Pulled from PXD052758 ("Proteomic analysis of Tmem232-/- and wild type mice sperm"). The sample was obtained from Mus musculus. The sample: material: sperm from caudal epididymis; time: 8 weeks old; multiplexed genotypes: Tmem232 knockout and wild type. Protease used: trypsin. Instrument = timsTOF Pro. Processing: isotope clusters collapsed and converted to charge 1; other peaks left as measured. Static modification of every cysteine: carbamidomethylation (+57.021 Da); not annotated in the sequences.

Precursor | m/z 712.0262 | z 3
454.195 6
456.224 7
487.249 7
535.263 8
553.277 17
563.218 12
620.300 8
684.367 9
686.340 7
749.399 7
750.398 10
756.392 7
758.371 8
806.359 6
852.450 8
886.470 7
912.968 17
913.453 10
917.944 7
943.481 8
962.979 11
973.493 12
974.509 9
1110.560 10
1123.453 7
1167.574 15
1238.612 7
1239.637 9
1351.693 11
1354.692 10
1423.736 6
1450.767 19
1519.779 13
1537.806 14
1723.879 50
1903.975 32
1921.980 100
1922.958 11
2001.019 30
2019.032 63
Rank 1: DPPTWSVLAGHSHTVSDSIK, probability 0.99
Calculated mass: 2133.0491 Da
Explained intensity: 68%
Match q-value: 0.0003
From protein: Talin-2 (Tln2, Q71LX4)
Organism: Mus musculus
Order not fixed by the main ion series: T14-K20
Matched peaks:
m/z 487.249: y9++
m/z 749.399: y7+
m/z 886.470: y8+
m/z 912.968: y17++
m/z 973.493: y9+
m/z 1110.560: y10+
m/z 1167.574: y11+
m/z 1238.612: y12+
m/z 1351.693: y13+
m/z 1450.767: y14+
m/z 1519.779: y15-H2O+
m/z 1537.806: y15+
m/z 1723.879: y16+
m/z 1903.975: y18-H2O+
m/z 1921.980: y18+
m/z 2001.019: y19-H2O+
m/z 2019.032: y19+